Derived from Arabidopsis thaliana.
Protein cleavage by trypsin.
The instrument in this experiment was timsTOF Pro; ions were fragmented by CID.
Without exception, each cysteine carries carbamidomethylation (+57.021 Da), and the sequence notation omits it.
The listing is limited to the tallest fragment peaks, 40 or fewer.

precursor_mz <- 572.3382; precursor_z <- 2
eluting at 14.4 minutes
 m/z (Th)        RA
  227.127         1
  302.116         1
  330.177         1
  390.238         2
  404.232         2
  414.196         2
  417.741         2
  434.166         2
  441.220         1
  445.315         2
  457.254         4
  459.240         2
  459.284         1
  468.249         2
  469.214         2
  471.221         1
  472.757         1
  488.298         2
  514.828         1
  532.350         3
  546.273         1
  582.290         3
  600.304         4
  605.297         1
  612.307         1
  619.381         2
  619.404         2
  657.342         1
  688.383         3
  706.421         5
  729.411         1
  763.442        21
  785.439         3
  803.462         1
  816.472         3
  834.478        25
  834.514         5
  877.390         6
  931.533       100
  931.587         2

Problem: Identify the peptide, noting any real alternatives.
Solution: VIPAGSSSIGKK - confident, 99%

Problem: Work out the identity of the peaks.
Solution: 417.741 y9 2+, 445.315 y4, 457.254 y10-H2O 2+, 532.350 y5, 619.381 y6, 706.421 y7, 763.442 y8, 816.472 y9-H2O, 834.478 y9, 931.533 y10